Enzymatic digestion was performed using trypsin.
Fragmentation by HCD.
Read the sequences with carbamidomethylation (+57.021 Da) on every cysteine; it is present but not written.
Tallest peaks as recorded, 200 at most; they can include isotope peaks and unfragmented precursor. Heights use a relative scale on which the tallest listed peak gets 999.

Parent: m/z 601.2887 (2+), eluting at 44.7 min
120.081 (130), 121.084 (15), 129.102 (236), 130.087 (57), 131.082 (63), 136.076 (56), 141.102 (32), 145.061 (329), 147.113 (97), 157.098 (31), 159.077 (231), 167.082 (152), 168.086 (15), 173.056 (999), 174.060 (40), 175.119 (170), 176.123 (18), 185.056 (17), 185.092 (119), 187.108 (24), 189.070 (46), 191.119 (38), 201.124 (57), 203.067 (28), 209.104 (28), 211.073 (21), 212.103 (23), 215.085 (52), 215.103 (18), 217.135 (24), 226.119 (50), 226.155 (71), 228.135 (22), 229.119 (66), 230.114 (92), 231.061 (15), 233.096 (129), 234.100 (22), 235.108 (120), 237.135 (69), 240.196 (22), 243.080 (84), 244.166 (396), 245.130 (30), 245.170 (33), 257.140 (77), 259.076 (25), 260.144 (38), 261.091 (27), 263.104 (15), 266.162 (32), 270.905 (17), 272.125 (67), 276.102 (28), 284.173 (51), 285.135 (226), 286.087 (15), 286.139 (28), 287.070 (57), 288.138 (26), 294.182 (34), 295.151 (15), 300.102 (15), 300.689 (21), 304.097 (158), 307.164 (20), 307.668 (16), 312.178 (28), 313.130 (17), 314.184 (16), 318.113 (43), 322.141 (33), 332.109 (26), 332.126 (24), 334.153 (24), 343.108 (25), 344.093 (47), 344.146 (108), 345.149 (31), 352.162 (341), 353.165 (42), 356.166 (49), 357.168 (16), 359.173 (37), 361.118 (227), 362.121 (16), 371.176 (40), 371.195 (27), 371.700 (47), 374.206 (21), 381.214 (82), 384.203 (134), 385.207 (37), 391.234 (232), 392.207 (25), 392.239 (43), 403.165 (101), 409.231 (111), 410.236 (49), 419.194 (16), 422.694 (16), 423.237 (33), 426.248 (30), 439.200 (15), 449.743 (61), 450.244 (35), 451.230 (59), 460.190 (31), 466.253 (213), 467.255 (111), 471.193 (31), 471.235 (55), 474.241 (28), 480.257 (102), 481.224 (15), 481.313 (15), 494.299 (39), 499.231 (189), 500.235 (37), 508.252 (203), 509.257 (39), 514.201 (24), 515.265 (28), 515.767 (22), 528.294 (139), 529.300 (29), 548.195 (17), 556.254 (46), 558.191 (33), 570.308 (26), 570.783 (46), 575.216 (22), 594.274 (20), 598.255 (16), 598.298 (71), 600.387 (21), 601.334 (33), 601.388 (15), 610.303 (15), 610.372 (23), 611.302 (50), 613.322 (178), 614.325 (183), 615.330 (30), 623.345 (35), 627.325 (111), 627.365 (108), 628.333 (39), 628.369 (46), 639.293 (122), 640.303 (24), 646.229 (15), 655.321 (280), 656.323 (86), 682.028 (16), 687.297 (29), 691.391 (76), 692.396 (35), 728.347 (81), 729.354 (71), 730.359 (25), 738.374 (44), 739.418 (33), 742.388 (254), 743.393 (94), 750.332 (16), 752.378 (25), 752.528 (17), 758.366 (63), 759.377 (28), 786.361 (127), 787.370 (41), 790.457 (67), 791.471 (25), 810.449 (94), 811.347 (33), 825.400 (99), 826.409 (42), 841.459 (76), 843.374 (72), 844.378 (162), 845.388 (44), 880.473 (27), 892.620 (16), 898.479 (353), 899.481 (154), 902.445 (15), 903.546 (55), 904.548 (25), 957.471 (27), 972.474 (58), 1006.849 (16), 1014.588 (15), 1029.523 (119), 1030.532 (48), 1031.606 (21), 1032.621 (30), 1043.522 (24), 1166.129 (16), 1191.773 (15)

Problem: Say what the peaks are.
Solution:
147.11: y1 +K
244.17: y2 +P
391.23: y3 +F
528.29: y4 +H
627.37: y5 +V
314.18: y5++
742.39: y6 +D
371.70: y6++
841.46: y7 +V
898.48: y8 +G
449.74: y8++
1029.52: y9 +M
515.27: y9++
173.06: b1 +[Carbamyl]-E
304.10: b2 +M
361.12: b3 +G
460.19: b4 +V
575.22: b5 +D
811.35: b7 +VH
129.10: y1-H2O
130.09: y1-NH3
226.16: y2-H2O
374.21: y3-NH3
880.47: y8-H2O
286.09: b2-H2O
343.11: b3-H2O
145.06: a1
276.10: a2
272.13: int. GVD
288.14: int. MGV
352.16: int. DVH
371.20: int. GVDV
384.20: int. VHF
403.17: int. MGVD
451.23: int. VDVH
499.23: int. DVHF
120.08: imm. F
121.08: imm. F 13C
174.06: b1 13C
245.17: y2 13C
353.17: int. DVH 13C
362.12: b3 13C
385.21: int. VHF 13C
392.24: y3 13C
450.24: y8++ 13C
500.24: int. DVHF 13C
515.77: y9++ 13C
529.30: y4 13C
628.37: y5 13C
743.39: y6 13C
899.48: y8 13C
1030.53: y9 13C

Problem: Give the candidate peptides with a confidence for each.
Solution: [Carbamyl]-EMGVDVHFPK, 99%